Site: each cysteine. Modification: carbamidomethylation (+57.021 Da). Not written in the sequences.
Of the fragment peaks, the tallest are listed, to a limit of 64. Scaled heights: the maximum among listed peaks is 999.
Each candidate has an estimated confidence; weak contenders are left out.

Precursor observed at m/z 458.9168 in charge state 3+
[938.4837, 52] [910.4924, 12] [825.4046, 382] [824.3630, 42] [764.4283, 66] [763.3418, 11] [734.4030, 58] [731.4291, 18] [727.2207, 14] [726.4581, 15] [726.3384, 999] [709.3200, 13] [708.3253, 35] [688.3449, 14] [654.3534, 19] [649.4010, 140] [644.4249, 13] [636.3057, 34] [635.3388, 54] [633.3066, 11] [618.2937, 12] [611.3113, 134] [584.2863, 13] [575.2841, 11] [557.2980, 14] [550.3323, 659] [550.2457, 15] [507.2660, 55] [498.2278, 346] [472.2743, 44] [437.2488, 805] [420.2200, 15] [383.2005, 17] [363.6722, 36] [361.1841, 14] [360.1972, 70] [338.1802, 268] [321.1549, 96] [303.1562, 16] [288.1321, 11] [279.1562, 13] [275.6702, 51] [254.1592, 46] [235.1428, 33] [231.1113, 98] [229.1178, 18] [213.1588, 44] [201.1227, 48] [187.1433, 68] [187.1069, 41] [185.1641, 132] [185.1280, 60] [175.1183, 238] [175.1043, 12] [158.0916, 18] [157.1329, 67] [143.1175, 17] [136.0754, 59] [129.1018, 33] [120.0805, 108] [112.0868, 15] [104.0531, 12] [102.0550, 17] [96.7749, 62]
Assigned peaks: y1 at 175.12, y2 at 338.18, y3 at 437.25, y4 at 550.33, y4^2+ at 275.67, y5 at 649.40, y6 at 764.43, b2 at 254.16, b3 at 383.20, b4 at 498.23, b5 at 611.31, b6 at 726.34, b6^2+ at 363.67, b7 at 825.40, b8 at 938.48, y1-NH3 at 158.09, y2-NH3 at 321.15, y3-NH3 at 420.22, b6-H2O at 708.33, a8 at 910.49, VI-CO internal at 185.16, DL-CO internal at 201.12, VI internal at 213.16, DL internal at 229.12, imm. R-NH3 at 112.09, imm. Y at 136.08
Sequence: RPQ[Deamidated]DLDVIVYR
Est. probability: 0.99
Modifications: deamidation on Q3
Elemental formula: C61H99N17O19
Monoisotopic mass: 1373.7303 Da
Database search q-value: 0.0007
Precursor neutral mass: 1373.729 Da

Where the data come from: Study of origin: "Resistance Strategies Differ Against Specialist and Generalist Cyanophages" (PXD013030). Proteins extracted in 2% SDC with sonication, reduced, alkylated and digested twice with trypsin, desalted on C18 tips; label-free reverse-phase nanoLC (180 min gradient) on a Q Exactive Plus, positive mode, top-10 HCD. Sample conditions: organism: Synechococcus; treatment: cyanophage infection. Enzyme: trypsin. For these spectra the fragmentation method was HCD.